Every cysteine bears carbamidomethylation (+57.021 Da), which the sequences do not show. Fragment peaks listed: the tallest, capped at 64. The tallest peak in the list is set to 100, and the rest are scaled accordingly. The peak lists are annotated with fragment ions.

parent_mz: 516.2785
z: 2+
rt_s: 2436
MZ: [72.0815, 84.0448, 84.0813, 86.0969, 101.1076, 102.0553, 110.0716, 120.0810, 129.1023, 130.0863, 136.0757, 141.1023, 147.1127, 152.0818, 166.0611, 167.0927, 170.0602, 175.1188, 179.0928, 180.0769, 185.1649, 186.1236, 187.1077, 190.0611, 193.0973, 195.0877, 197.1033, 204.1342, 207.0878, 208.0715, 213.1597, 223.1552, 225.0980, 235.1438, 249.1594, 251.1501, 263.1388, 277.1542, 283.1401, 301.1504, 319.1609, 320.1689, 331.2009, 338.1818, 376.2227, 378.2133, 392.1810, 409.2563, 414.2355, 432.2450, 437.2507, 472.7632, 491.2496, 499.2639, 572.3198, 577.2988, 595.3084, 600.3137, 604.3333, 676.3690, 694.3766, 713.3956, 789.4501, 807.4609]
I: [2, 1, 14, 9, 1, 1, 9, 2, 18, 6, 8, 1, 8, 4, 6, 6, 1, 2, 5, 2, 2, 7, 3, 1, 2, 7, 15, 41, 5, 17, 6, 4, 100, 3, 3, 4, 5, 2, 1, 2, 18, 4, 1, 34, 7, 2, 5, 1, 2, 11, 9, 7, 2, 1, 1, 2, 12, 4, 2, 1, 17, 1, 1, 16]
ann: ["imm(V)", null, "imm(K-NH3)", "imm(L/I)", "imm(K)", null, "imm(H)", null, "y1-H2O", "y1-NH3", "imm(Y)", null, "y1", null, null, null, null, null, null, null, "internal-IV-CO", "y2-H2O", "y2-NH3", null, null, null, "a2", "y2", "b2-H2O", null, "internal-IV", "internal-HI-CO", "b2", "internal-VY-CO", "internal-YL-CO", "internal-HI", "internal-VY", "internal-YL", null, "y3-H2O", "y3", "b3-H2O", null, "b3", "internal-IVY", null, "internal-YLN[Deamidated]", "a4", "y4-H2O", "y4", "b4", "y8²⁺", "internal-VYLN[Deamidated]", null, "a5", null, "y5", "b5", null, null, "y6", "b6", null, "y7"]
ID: SHIVYLN[Deamidated]GK, 0.99
PTMs: deamidation on N7
Calculated monoisotopic mass: 1030.5447 Da
Error: -2.2 ppm
Matched intensity: 86%
Cleavages seen: 8 of 8
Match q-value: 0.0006
Measured neutral mass: 1030.542 Da
Residues the ladder does not order: none

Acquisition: Sample source (organism): Segatella baroniae B14. The protease used was trypsin. Acquisition details: instrument Q Exactive HF, fragmentation HCD.